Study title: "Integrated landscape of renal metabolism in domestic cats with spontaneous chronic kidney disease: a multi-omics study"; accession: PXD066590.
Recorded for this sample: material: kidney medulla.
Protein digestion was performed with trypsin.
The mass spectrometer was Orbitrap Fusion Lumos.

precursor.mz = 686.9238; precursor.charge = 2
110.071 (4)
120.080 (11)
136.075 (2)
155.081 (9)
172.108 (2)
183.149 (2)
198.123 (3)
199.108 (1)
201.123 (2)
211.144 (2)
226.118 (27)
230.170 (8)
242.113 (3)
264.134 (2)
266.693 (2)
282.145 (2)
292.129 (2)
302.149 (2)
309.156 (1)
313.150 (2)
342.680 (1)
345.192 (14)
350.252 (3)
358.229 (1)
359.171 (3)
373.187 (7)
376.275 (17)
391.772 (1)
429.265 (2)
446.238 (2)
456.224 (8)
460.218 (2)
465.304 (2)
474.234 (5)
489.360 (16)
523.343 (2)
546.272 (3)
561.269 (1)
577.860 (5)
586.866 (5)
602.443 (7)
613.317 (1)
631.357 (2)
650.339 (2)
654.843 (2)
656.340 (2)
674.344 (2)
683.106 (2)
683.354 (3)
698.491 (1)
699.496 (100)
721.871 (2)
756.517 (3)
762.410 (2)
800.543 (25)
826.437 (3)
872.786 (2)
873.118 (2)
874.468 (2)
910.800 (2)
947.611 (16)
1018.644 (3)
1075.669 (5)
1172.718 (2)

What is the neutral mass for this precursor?
It comes to 1371.833 Da, via (m/z − 1.00728) × 2.

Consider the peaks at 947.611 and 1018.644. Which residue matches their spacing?
The gap comes to 71.033. The residue that fits is alanine (A), residue mass 71.037.

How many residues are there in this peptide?
11 residues in total.

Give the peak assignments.
376.28 y1 +K[TMT6plex], 489.36 y2 +L, 602.44 y3 +L, 699.50 y4 +P, 800.54 y5 +T, 947.61 y6 +F, 1018.64 y7 +A, 1075.67 y8 +G, 1172.72 y9 +P, 586.87 y9++, 201.12 b2 +IS, 674.34 b7, 391.77 y5-H2O++, 465.30 y6-H2O++, 577.86 y9-H2O++, 656.34 b7-H2O, 155.08 PG internal, 183.15 PL-CO internal, 199.11 TP internal, 211.14 PL internal, 226.12 PGA internal, 242.11 SPG internal, 313.15 SPGA internal, 373.19 PGAF internal, 474.23 PGAFT internal, 120.08 imm F, 230.17 whole tag

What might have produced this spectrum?
ISPGAFTPLLK[TMT6plex] 99%

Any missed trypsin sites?
No missed cleavages.

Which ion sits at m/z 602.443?
The ion y3 gives the peak at m/z 602.443; it corresponds to the last 3 residues (LLK), charge 1+.